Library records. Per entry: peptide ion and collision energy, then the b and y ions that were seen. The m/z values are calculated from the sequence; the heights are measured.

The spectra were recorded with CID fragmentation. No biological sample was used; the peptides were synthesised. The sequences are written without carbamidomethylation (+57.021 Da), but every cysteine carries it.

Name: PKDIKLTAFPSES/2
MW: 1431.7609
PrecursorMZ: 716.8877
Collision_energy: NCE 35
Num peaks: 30
226.155 4 b2+
235.092 2 y2+
322.124 2 y3+
341.182 6 b3+
398.750 1 b7++
419.177 52 y4+
434.269 2 b8++
454.266 10 b4+
490.258 2 y9++
507.803 3 b9++
546.800 2 y10++
556.329 10 b10++
566.246 26 y5+
582.361 11 b5+
599.845 13 b11++
604.314 5 y11++
637.283 8 y6+
664.366 64 b12++
668.361 20 y12++
695.445 31 b6+
738.330 7 y7+
796.493 15 b7+
851.415 9 y8+
867.530 32 b8+
979.509 12 y9+
1014.598 100 b9+
1092.594 9 y10+
1111.651 2 b10+
1198.683 2 b11+
1207.620 17 y11+

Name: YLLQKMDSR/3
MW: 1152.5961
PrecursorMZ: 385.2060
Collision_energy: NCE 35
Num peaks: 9
262.151 7 y2+
277.155 14 b2+
318.660 1 y5++
377.178 2 y3+
439.232 100 y7++
446.733 2 b7++
495.774 9 y8++
508.218 2 y4+
636.313 2 y5+

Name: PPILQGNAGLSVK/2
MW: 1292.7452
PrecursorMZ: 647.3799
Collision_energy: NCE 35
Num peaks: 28
246.181 10 y2+
287.682 4 y6++
308.197 24 b3+
333.213 27 y3+
344.703 4 y7++
373.214 6 y8++
421.281 33 b4+
437.243 4 y9++
446.297 10 y4+
493.785 16 y10++
503.319 25 y5+
549.340 55 b5+
550.327 12 y11++
574.356 37 y6+
598.854 100 y12++
606.361 18 b6+
688.399 20 y7+
720.404 25 b7+
745.420 90 y8+
791.441 31 b8+
848.462 37 b9+
873.479 67 y9+
961.547 33 b10+
986.563 82 y10+
1048.579 35 b11+
1099.647 22 y11+
1147.647 41 b12+
1196.700 22 y12+

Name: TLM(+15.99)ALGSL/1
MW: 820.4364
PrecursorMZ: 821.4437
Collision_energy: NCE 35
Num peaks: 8
362.174 8 b3+
389.239 4 y4+
433.212 27 b4+
460.277 10 y5+
546.296 89 b5+
603.317 45 b6+
607.312 29 y6+
690.349 100 b7+

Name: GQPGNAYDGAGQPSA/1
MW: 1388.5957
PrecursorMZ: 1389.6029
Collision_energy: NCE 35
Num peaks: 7
860.353 10 b9+
865.369 1 y9+
936.406 6 y10+
1050.449 2 y11+
1107.470 2 y12+
1204.523 100 y13+
1300.555 9 b14+